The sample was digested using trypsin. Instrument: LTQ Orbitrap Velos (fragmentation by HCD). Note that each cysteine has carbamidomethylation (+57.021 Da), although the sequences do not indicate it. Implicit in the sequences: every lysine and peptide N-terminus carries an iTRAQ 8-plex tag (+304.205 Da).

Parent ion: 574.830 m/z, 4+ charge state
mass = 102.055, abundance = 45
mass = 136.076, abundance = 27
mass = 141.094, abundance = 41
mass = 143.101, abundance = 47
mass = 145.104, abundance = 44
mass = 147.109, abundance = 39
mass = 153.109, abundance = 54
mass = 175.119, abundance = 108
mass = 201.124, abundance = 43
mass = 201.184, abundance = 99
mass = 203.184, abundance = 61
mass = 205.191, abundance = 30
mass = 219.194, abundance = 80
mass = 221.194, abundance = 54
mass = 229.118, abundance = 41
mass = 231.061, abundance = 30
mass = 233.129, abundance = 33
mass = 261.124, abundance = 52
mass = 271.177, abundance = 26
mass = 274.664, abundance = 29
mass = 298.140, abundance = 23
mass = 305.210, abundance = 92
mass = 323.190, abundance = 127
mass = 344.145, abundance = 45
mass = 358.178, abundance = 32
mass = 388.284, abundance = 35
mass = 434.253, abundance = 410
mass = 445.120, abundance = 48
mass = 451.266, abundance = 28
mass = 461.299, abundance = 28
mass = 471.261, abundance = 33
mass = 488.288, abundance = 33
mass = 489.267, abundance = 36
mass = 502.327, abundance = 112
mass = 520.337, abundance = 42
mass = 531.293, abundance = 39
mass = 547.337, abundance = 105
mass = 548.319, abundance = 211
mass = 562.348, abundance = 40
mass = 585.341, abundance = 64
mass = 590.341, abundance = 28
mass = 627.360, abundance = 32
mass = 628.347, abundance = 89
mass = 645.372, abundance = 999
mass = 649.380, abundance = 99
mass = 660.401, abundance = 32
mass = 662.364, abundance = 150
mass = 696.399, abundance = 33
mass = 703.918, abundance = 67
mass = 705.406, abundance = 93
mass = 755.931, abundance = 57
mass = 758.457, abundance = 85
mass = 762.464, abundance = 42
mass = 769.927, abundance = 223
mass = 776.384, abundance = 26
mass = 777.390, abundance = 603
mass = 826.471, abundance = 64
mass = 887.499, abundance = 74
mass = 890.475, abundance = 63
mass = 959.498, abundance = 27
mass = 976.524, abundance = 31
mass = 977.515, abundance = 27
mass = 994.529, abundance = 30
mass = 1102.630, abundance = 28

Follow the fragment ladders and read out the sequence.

The uncharged mass of the precursor at m/z 574.830 (4+) is 2295.291 Da.

y series, read from the C-terminus, starting from water plus a proton (19.018):
y1 175.119: +156.101 = R
y3 451.266: +276.147 = a mass that would fit L/I + Y
y4 548.319: +97.053 = P
y5 645.372: +97.053 = P
y6 758.457: +113.085 = L/I
y7 887.499: +129.042 = E
Step from the last y ion to MH+: 1408.80 = unidentified residues

b series, reading in from the N-terminus, initial value a proton (1.007):
b1 434.253: +433.246 = E with the terminal +304.21
b2 547.337: +113.084 = L/I
b3 662.364: +115.027 = D
b4 777.390: +115.026 = D
b5 890.475: +113.085 = L/I
b6 977.515: +87.040 = S

Given the precursor mass, the b ion at 977.515 and the y ion at 887.499 break bonds that are 432.29 apart: K(+304.21)

These steps get as far as ELDDLSKELPP[gap 276.147]R, leaving the gaps open. L stands for leucine or isoleucine, which have the same mass.

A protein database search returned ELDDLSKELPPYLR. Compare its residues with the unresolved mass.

276.147: YL, 276.147 by calculation
Peptide mass: 2295.294 Da (calculated).

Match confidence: 99%
Fragment ions:
175.119 y1
451.266 y3
548.319 y4
274.664 y4²⁺
645.372 y5
323.190 y5²⁺
758.457 y6
887.499 y7
660.401 y8²⁺
703.918 y9²⁺
434.253 b1
547.337 b2
662.364 b3
777.390 b4
890.475 b5
977.515 b6
705.406 b7²⁺
769.927 b8²⁺
826.471 b9²⁺
271.177 y2-NH3
531.293 y4-NH3
628.347 y5-NH3
959.498 b6-H2O
696.399 b7-H2O²⁺
201.124 internal-LS
229.118 internal-LD
231.061 internal-DD
233.129 internal-PY-CO
261.124 internal-PY
344.145 internal-LDD
358.178 internal-PPY
471.261 internal-LPPY
502.327 internal-SK-H2O
520.337 internal-SK
562.348 internal-KE
649.380 internal-SKE
762.464 internal-LSKE
102.055 imm(E)
136.076 imm(Y)
305.210 intact tag